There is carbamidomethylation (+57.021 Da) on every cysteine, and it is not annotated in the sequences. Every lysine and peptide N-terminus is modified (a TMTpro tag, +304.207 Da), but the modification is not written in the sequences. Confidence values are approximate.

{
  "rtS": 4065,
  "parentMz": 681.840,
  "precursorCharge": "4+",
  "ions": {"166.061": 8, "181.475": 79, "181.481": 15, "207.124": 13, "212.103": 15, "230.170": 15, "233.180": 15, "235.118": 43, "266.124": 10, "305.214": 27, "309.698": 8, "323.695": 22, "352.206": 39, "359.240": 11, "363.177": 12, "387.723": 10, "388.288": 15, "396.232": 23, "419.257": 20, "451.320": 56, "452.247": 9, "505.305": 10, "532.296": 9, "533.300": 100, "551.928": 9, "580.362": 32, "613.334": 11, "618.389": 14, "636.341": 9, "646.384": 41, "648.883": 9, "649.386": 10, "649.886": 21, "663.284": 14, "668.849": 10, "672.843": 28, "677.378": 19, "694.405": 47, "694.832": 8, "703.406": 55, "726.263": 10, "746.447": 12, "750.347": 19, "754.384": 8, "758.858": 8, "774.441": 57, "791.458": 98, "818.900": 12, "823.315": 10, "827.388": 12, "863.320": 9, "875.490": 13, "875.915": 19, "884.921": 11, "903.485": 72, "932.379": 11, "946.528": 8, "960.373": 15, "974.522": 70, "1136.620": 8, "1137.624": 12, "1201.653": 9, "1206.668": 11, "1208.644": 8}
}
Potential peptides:
1) NNLGAEAPHQNGECHPNEK (99%)
Modifications: only the fixed ones; Intensity explained: 70%; Bonds covered: 16 of 18; Measured neutral mass: 2723.331 Da
Fragment matches: 207.124 -> int(PH-CO), 212.103 -> int(PN), 235.118 -> int(PH), 266.124 -> int(HQ), 305.214 -> cleaved tag, 363.177 -> int(PHQ), 387.723 -> y4-NH3^2, 396.232 -> y4^2, 419.257 -> b1, 451.320 -> y1, 505.305 -> a2, 533.300 -> b2, 551.928 -> y11^3, 580.362 -> y2, 618.389 -> a3, 646.384 -> b3, 663.284 -> int(PHQNGE), 668.849 -> b10^2, 677.378 -> y3-NH3, 694.405 -> y3, 694.832 -> y9^2, 703.406 -> b4, 746.447 -> a5, 750.347 -> y10-NH3^2, 754.384 -> b12^2, 758.858 -> y10^2, 774.441 -> b5, 791.458 -> y4, 818.900 -> b13^2, 827.388 -> y11^2, 875.490 -> a6, 875.915 -> y12^2, 903.485 -> b6, 946.528 -> a7, 974.522 -> b7, 1208.644 -> b9

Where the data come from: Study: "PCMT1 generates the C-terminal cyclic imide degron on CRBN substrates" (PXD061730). Organisms in this study: Homo sapiens and Mus musculus. Recorded for this sample: run type: fraction series; material: hippocampus; tmt channels: wild type and Crbn knockout mice (4 each); fraction: 14. Proteins were digested with trypsin. Precursors were fragmented using HCD; instrument: Orbitrap Eclipse.